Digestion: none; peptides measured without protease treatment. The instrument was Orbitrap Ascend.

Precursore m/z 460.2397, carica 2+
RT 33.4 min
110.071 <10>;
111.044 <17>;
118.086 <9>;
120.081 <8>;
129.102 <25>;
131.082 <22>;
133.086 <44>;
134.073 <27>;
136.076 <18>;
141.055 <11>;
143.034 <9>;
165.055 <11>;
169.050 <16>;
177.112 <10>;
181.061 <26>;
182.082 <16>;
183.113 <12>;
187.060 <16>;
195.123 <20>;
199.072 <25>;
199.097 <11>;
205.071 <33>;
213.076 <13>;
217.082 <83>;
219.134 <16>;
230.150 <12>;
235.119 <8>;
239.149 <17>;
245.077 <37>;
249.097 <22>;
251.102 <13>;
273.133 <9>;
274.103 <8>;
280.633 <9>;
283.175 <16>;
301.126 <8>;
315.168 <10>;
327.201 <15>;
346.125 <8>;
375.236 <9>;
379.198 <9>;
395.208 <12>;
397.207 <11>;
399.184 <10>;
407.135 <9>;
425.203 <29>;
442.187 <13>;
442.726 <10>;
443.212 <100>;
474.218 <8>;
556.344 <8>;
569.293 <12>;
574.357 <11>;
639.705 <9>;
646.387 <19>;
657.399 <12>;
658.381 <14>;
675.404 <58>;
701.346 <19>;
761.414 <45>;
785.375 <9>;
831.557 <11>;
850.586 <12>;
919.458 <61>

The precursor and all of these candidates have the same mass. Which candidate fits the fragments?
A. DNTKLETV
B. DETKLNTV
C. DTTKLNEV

B = DETKLNTV.

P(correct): 0.98
What each peak is: 118.09 (y1), 217.08 (a2), 219.13 (y2), 245.08 (b2), 315.17 (y3-H2O), 346.13 (b3), 474.22 (b4), 556.34 (y5-H2O), 569.29 (b5-H2O), 574.36 (y5), 657.40 (y6-H2O), 658.38 (y6-NH3), 675.40 (y6), 701.35 (b6), 785.38 (b7-NH3)